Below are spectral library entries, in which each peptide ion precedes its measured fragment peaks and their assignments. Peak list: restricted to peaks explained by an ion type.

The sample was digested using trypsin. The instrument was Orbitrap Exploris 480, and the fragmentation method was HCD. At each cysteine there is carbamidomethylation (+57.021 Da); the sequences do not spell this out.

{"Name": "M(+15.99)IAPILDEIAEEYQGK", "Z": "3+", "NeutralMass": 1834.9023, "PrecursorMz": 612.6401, "msms": {"129.101": [76, "y1-H2O+"], "130.086": [16, "y1-NH3+"], "136.075": [100, "immonium Y"], "147.112": [33, "y1+"], "197.127": [18, "b2-CH4SO+"], "204.133": [24, "y2+"], "233.130": [13, "a2+"], "261.125": [19, "b2+"], "314.177": [11, "y3-H2O+"], "315.166": [15, "y3-NH3+"], "332.158": [28, "b3+"], "495.253": [14, "y4+"], "542.298": [19, "b5+"], "624.294": [19, "y5+"], "753.339": [23, "y6+"], "824.371": [41, "y7+"], "899.445": [20, "b8+"]}}
ID confidence: 99%

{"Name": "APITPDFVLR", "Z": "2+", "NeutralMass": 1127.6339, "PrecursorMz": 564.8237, "msms": {"120.080": [72, "immonium F"], "141.102": [52, "a2+"], "169.096": [65, "b2+"], "175.118": [31, "y1+"], "183.148": [45, "PI-CO internal"], "185.090": [11, "PD-CO internal"], "187.143": [18, "IT-CO internal"], "197.126": [9, "IT-H2O internal"], "211.143": [30, "PI internal"], "213.085": [7, "PD internal"], "215.139": [17, "IT internal"], "264.169": [10, "b3-H2O+"], "282.180": [9, "b3+"], "312.190": [18, "PIT internal"], "360.153": [7, "PDF internal"], "365.215": [8, "b4-H2O+"], "373.714": [10, "y6++"], "383.226": [11, "b4+"], "534.337": [30, "y4+"], "649.358": [9, "y5+"], "746.415": [100, "y6+"], "847.462": [68, "y7+"], "942.532": [9, "y8-H2O+"], "960.548": [41, "y8+"]}}
ID confidence: 99%